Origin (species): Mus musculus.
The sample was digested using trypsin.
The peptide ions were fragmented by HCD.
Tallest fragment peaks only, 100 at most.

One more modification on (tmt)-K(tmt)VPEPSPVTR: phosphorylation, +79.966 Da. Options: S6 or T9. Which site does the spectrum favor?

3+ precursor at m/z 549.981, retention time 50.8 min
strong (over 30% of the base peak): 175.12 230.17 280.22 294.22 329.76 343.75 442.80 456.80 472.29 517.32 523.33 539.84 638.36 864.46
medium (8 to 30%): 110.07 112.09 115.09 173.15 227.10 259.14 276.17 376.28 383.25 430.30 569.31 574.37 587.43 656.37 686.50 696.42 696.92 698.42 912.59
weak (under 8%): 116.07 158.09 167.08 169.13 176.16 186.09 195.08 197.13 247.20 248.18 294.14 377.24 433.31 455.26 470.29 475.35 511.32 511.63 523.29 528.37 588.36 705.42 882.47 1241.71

(tmt)-K(tmt)VPEPS(ph)PVTR, with S6 as the site. Judged by y2+ at 276.17 and y4+ at 472.29, the fit is to S6 and not to T9.

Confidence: high
Annotated peaks: imm. R-NH3 (112.09) | y1-NH3+ (158.09) | internal-VP-CO (169.13) | y1+ (175.12) | internal-VP (197.13) | internal-PE (227.10) | whole tag (230.17) | y2-NH3+ (259.14) | y2+ (276.17) | b1++ (294.22) | b2++ (343.75) | y4-NH3+ (455.26) | b4++ (456.80) | y4+ (472.29) | parent-H3PO4+++ (517.32) | b6-H3PO4++ (539.84) | b1+ (587.43) | b7-H3PO4++ (588.36) | y6-H3PO4+ (638.36) | b2+ (686.50) | y8-H3PO4+ (864.46) | b4+ (912.59)